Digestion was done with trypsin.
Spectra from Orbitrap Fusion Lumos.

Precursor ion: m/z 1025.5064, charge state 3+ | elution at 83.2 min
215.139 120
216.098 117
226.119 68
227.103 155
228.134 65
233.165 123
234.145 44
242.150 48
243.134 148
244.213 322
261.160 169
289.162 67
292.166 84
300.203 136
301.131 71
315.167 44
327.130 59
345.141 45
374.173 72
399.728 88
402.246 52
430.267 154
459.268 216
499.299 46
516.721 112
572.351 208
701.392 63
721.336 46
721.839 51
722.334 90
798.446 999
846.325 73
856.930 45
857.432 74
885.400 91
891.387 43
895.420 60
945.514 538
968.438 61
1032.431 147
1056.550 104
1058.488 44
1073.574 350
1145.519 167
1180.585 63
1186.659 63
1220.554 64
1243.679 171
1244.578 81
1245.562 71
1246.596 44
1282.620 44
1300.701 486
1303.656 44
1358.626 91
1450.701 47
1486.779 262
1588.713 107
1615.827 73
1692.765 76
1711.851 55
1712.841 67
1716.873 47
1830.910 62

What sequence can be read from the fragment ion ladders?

The precursor has m/z 1025.5064 and charge 3+, which gives a neutral mass of 3073.497 Da.

The y series is read from the C-terminus and starts from water plus a proton (19.018):
y2 289.162: +270.144 = possibly N + R
y3 402.246: +113.084 = L/I
y4 459.268: +57.022 = G
y5 572.351: +113.083 = L/I
y6 701.392: +129.041 = E
y7 798.446: +97.054 = P
y8 945.514: +147.068 = F
y9 1073.574: +128.060 = Q
y10 1186.659: +113.085 = L/I
y11 1243.679: +57.020 = G
y12 1300.701: +57.022 = G
y13 1486.779: +186.078 = W
y14 1615.827: +129.048 = E
y15 1716.873: +101.046 = T
y16 1830.910: +114.037 = N
Subtract the last y ion from the whole peptide (MH+): 1243.59 = an unread stretch

With a proton (1.007) as the starting point, the b ladder from the N-terminus reads:
b? 722.334: +721.327 = an unread stretch
b? 885.400: +163.066 = Y
b? 1032.431: +147.031 = M(+15.99)
b? 1145.519: +113.088 = L/I
b? 1244.578: +99.059 = V
b? 1358.626: +114.048 = N
b? 1588.713: +230.087 = possibly E + T

Putting the steps together: [721.327]YM[Oxidation]LVNTEWGGLQFPELGL[270.144]. This is not a full sequence. I and L are not distinguished.

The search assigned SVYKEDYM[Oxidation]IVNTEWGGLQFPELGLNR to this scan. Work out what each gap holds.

721.327: SVYKED, 721.328 by calculation
270.144: NR, 270.144 by calculation
The whole peptide comes to 3073.486 Da, against 3073.497 measured.

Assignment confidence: firm, 99%
Fragment matches: y7 (798.446) | y8 (945.514) | y12 (1300.701) | y9 (1073.574) | y13 (1486.779) | y4 (459.268) | y5 (572.351) | y11 (1243.679) | b9 (1145.519) | int(PE) (227.103) | int(EL) (243.134) | b8 (1032.431) | int(EL-28) (215.139) | int(NT) (216.098) | b8^2 (516.721) | b13 (1588.713) | y9-17 (1056.550) | b7 (885.400) | b11 (1358.626) | b6 (722.334) | y7^2 (399.728) | int(YK) (292.166) | b10 (1244.578) | y14 (1615.827) | int(FPE) (374.173) | int(WGG) (301.131) | y2 (289.162) | int(LN) (228.134) | y10 (1186.659) | y6 (701.392) | b10-64 (1180.585) | y16 (1830.910) | b8-64 (968.438) | int(NTE-18) (327.130) | y3 (402.246) | b12-18^2 13C (721.839) | int(LQ) (242.150) | y15 (1716.873) | b25^2 (1450.701) | b12-18^2 (721.336) | int(NTE) (345.141) | int(VNT) (315.167)